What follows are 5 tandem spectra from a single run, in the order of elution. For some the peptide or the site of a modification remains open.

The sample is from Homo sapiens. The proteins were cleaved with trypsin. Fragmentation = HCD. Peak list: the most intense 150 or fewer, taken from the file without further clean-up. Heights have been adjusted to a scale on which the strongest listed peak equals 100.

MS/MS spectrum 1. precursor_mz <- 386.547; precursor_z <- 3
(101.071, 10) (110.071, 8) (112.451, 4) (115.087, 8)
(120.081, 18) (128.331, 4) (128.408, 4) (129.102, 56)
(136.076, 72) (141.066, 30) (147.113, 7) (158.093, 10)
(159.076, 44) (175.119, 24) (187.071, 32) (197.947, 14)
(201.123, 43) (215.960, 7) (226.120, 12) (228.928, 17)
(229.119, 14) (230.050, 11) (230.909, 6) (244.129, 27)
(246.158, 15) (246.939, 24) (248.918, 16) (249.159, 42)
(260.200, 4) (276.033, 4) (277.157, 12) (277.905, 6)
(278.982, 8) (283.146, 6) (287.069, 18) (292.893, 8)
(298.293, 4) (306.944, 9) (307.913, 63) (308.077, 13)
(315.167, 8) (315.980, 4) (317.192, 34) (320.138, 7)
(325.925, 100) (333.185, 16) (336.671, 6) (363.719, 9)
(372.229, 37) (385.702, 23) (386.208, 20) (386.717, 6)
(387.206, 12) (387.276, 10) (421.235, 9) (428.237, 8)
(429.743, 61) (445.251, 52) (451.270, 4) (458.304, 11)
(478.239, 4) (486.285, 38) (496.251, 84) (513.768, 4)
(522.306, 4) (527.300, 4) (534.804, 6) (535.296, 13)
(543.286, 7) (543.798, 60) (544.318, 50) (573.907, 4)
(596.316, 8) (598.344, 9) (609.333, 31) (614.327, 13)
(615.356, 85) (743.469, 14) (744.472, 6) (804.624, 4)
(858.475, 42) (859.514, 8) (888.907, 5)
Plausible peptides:
1. ADIDKAVQAAR - near certain, 99%
Modifications: none | Calculated mass: 1156.6200 Da | Cleavages seen: 10 of 10 | From protein: Retinal dehydrogenase 2 (ALDH1A2, O94788) | Order not shown by the fragments: none
Peaks accounted for:
101.071 imm Q
158.093 y1-NH3
159.076 a2
175.119 y1
187.071 b2
246.158 y2
315.167 internal DKA
317.192 y3
363.719 y7-NH3 2+
372.229 y7 2+
429.743 y8 2+
445.251 y4
486.285 y9 2+
543.798 y10 2+
544.318 y5
615.356 y6
858.475 y8

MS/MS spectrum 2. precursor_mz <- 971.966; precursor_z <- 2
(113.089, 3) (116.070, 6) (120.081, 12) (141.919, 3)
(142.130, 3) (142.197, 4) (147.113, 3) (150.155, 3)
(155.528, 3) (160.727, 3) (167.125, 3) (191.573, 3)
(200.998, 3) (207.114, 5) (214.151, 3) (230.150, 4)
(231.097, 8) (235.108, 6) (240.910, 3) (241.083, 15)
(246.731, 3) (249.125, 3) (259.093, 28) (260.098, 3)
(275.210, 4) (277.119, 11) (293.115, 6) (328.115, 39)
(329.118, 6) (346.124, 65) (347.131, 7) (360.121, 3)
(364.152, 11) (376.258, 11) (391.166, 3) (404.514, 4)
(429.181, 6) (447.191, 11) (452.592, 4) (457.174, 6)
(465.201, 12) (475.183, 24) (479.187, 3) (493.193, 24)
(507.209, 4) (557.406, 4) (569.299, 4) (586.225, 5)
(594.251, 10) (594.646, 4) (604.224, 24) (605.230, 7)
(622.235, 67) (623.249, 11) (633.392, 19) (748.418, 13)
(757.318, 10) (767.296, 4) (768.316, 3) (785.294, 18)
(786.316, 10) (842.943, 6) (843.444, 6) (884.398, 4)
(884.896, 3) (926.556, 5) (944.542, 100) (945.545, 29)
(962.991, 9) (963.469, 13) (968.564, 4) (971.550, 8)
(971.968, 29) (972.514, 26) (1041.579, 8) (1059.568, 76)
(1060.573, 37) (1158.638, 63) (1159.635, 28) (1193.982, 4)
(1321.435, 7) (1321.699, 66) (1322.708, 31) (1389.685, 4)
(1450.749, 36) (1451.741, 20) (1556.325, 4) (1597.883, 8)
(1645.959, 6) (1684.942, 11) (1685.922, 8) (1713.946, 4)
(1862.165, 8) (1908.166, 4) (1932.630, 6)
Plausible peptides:
1. [Acetyl]-TDSFEYVDPVDGTVTKK - near certain, 99%
Modifications: acetylation on the N-terminus | Calculated mass: 1941.9208 Da | Cleavages seen: 12 of 16 | From protein: Phosphoglucomutase-like protein 5 (PGM5, Q15124) | Order not shown by the fragments: T1-D2, P9-V10, G12-V14
Peaks accounted for:
116.070 a1
120.081 imm F
147.113 y1
207.114 internal SF-CO
230.150 internal TK
231.097 a2
235.108 internal SF
241.083 b2-H2O
249.125 internal FE-CO
259.093 b2
260.098 b2 M+1
275.210 y2
277.119 internal FE
293.115 internal EY
328.115 b3-H2O
329.118 b3-H2O M+1
346.124 b3
347.131 b3 M+1
364.152 internal SFE
376.258 y3
465.201 a4
475.183 b4-H2O
493.193 b4
507.209 internal EYVD
604.224 b5-H2O
605.230 b5-H2O M+1
622.235 b5
633.392 y6
748.418 y7
767.296 b6-H2O
785.294 b6
944.542 y9
945.545 y9 M+1
971.968 precursor 2+
1059.568 y10
1060.573 y10 M+1
1158.638 y11
1159.635 y11 M+1
1321.699 y12
1322.708 y12 M+1
1450.749 y13
1451.741 y13 M+1

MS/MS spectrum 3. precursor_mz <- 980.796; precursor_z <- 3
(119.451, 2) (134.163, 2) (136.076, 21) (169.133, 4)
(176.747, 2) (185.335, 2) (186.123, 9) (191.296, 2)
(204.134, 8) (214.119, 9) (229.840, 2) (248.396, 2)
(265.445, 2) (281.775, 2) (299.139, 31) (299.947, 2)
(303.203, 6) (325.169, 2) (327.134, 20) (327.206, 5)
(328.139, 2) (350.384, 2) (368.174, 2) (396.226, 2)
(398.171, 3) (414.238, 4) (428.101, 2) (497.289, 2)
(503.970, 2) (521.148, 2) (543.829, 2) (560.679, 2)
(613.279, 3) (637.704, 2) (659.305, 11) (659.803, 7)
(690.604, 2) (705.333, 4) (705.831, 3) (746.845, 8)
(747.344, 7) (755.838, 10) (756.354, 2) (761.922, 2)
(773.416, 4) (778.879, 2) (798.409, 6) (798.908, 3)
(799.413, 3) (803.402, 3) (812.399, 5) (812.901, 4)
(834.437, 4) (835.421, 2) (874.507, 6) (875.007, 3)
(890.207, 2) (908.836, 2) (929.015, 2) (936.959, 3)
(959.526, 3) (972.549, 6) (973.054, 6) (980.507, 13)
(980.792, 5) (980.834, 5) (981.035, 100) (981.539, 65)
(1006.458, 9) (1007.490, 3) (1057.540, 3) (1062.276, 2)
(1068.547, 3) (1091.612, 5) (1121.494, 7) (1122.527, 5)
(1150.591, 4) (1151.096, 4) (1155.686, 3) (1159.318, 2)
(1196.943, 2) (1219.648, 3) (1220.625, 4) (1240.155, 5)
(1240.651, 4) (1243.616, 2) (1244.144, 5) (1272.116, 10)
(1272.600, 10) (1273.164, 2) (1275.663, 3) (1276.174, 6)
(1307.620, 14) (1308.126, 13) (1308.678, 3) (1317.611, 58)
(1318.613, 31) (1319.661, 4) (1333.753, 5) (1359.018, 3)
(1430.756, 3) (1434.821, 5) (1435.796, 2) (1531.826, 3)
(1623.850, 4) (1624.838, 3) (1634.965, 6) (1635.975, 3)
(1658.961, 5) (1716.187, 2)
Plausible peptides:
1. YYAGWADKIHGM[Oxidation]TIPVDGDYFTFTR - very likely, 90%
Modifications: oxidation on M12 | Calculated mass: 2939.3589 Da | Cleavages seen: 8 of 24 | From protein: Retinal dehydrogenase 2 (ALDH1A2, O94788) | Order not shown by the fragments: W5-D7, K8-T13, P15-V16, G18-R25
Peaks accounted for:
136.076 imm Y
299.139 a2
327.134 b2
328.139 b2 M+1
398.171 b3
659.305 y11 2+
659.803 y11 2+ M+1
746.845 b13-H2O 2+
747.344 b13-H2O 2+ M+1
755.838 b13 2+
812.399 b14 2+
812.901 b14 2+ M+1
980.792 precursor 3+
1006.458 y8
1057.540 y18 2+
1121.494 y9
1243.616 y21 2+
1272.116 y22 2+
1307.620 y23 2+
1308.126 y23 2+ M+1
1317.611 y11
1318.613 y11 M+1

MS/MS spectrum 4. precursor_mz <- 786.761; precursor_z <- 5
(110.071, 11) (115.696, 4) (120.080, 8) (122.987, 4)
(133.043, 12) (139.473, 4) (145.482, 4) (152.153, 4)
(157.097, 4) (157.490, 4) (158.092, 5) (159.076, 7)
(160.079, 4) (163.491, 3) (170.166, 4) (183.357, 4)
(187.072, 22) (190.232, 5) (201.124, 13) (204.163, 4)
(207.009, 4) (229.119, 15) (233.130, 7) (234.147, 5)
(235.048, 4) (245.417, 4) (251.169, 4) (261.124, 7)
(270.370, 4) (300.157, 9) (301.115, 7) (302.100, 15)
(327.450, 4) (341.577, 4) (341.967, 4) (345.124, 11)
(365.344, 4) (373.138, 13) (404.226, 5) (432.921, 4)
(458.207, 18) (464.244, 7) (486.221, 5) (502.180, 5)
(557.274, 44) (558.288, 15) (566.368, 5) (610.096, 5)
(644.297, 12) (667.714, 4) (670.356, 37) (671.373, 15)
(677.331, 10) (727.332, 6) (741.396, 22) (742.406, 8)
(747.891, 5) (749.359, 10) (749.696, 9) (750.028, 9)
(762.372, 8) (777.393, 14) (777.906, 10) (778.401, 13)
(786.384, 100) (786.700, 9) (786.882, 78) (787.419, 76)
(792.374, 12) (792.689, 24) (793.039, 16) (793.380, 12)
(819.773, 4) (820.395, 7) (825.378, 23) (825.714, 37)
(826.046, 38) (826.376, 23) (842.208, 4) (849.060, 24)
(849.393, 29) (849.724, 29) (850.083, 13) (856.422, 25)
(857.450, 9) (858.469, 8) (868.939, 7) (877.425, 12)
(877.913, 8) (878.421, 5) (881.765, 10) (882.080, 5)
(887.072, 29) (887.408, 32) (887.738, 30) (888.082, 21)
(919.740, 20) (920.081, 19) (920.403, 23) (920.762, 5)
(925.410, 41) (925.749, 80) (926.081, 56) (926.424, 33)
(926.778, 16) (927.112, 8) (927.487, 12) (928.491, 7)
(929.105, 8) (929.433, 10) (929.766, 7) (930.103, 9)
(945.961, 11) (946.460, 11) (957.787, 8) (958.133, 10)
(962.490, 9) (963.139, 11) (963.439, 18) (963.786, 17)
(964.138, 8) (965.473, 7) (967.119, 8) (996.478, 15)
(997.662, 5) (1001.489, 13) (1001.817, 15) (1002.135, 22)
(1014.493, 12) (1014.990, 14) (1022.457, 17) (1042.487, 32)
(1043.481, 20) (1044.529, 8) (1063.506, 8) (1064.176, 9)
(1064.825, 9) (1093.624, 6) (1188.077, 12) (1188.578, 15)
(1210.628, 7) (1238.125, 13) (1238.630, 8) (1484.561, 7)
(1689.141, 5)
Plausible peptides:
1. SPC[Carbamidomethyl]IVLADADLDN[Deamidated]AVEFAHHGVFYHQGQC[Carbamidomethyl]C[Carbamidomethyl]IAASR - likely, 65%
2. SPC[Carbamidomethyl]IVLADADLDNAVEFAHHGVFYHQGQC[Carbamidomethyl]C[Carbamidomethyl]IAASR at M+1 - long shot, 15%
3. SPC[Carbamidomethyl]IVLADADLDNAVEFAHHGVFYHQ[Deamidated]GQC[Carbamidomethyl]C[Carbamidomethyl]IAASR - long shot, 10%
From protein: Aldehyde dehydrogenase 1A1 (ALDH1A1, P00352)
Peaks accounted for (best match):
110.071 imm H
120.080 imm F
133.043 imm C(cam)
157.097 a2
158.092 y1-NH3
300.157 internal LAD
302.100 internal DAD
345.124 b3
373.138 internal ADAD
404.226 y4
458.207 b4
557.274 b5
670.356 b6
741.396 b7
742.406 b7 M+1
825.378 y21 3+
825.714 y21 3+ M+1
826.046 y21 3+ M+2
826.376 y21 3+ M+3
849.060 y22 3+
849.393 y22 3+ M+1
849.724 y22 3+ M+2
856.422 b8
925.749 y24 3+
926.081 y24 3+ M+1
926.424 y24 3+ M+2
963.439 y25 3+
1014.493 a10
1022.457 y9
1042.487 b10

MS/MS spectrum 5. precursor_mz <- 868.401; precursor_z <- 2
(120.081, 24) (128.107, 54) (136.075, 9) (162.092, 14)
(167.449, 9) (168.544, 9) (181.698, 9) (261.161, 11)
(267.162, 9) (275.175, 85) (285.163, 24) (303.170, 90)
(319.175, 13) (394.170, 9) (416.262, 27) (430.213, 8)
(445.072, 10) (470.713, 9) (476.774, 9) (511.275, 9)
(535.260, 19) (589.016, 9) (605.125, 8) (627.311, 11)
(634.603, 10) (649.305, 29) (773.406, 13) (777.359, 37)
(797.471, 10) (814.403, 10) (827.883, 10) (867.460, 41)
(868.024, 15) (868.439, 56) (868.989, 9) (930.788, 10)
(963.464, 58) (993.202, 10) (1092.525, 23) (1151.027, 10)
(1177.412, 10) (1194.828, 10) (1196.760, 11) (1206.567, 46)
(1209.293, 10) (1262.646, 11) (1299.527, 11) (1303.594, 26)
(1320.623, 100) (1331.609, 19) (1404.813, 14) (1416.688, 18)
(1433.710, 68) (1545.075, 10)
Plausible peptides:
1. [Acetyl]-IFINNEWQNSESGR - very likely, 90%
Modifications: acetylation on the N-terminus | Calculated mass: 1734.7962 Da | Cleavages seen: 4 of 13 | From protein: Retinal dehydrogenase 2 (ALDH1A2, O94788) | Order not shown by the fragments: I1-F2, N4-W7, Q8-E11, S12-R14
Peaks accounted for:
120.081 imm F
128.107 a1
275.175 a2
285.163 b2-H2O
303.170 b2
319.175 y3
416.262 b3
627.311 b5-NH3
777.359 y7